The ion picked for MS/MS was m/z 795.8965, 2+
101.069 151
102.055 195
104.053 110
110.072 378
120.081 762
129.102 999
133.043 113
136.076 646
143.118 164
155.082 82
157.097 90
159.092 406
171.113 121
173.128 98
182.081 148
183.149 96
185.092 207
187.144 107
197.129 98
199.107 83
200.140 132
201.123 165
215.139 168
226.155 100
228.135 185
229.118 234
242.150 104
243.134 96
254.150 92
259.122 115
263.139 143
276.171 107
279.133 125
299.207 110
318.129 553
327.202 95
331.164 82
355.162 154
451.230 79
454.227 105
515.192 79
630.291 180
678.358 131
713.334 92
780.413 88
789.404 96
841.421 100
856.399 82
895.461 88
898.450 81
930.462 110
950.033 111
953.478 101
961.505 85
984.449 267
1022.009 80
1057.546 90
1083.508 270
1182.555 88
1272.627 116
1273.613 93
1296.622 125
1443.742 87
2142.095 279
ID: VEIQC[+57.0215]PEQVVGGIY (prob. 99%)
Modified residues: carbamidomethylation on C5
Matched intensity: 29%
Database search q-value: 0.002
Protein: Elongation factor 2 (Eef2, P58252)
Protein positions: 747-760
Protein's organism: Mus musculus
Residues whose order the peaks leave open: V1-E2, I3-C5, P6-E7, V10-G12
Peak identities: {"Imm-Y": 136.076, "b9": 1083.508, "b8": 984.449, "b2": 229.118, "Imm-E": 102.055, "internal GGI": 228.135, "b5": 630.291, "a2": 201.123, "internal PEQ": 355.162, "y1": 182.081, "b12": 1296.622, "Imm-C(cam)": 133.043, "internal PEQV": 454.227, "internal QVV": 327.202, "y9": 961.505, "b7": 856.399, "internal QC[+57.0215]PE": 515.192}

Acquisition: Organism of origin: Mus musculus. The study asks whether raised plasma GLP-1 and PYY after bariatric surgery come from changes in gut hormone production. Peptides were profiled in stomach, intestinal regions and pancreas of mice after vertical sleeve gastrectomy or sham surgery. Tissue homogenised in 6M guanidine HCl, proteins precipitated with 80% acetonitrile, HLB micro-elution SPE, reduction and alkylation; nano and normal flow LC-MS/MS on Ultimate 3000 with Q Exactive Plus, data-dependent acquisition, intact peptide search. Experimental condition: extract: 80% acetonitrile supernatant, HLB solid phase extraction, reduced and alkylated peptides. The spectra come from peptides that were not subjected to protease digestion.